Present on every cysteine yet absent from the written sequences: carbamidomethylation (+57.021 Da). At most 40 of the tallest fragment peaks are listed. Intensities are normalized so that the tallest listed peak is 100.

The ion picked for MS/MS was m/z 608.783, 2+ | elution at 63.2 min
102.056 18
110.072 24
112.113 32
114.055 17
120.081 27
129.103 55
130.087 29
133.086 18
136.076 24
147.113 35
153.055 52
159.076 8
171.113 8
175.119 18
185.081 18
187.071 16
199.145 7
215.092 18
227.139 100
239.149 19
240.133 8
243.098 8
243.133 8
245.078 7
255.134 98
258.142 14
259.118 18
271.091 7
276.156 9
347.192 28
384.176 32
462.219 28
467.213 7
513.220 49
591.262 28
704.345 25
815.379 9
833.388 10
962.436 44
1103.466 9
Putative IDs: {"[Delta:H(2)C(2)]-LDEELEDAEK": "85%", "other": "15%"}
Modified residues: an acetaldehyde adduct on the N-terminus; Calculated monoisotopic mass: 1215.5507 Da; Cleavages seen: 8 of 9; Organism: Homo sapiens; Residues whose order the peaks leave open: L1-D2
Explained peaks:
imm E: 102.056
a1: 112.113
y1-H2O: 129.103
y1-NH3: 130.087
y1: 147.113
DA-CO internal: 159.076
DA internal: 187.071
a2: 227.139
EL internal: 243.133
DE internal: 245.078
b2: 255.134
y2-H2O: 258.142
y2: 276.156
y3: 347.192
b3: 384.176
y4: 462.219
b4: 513.220
y5: 591.262
y6: 704.345
y7-H2O: 815.379
y7: 833.388
y8: 962.436

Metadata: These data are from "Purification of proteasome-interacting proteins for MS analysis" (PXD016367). Source species: Homo sapiens. Recorded for this sample: strain: HCT116; material: cells; genotype: PSMD6-EGFP-3xFLAG knock-in (homozygous); treatment: formaldehyde cross-linking 0.2%; extract: anti-FLAG pull-down, FLAG peptide elution. Digest: trypsin. Precursors were fragmented using HCD; instrument: Q Exactive.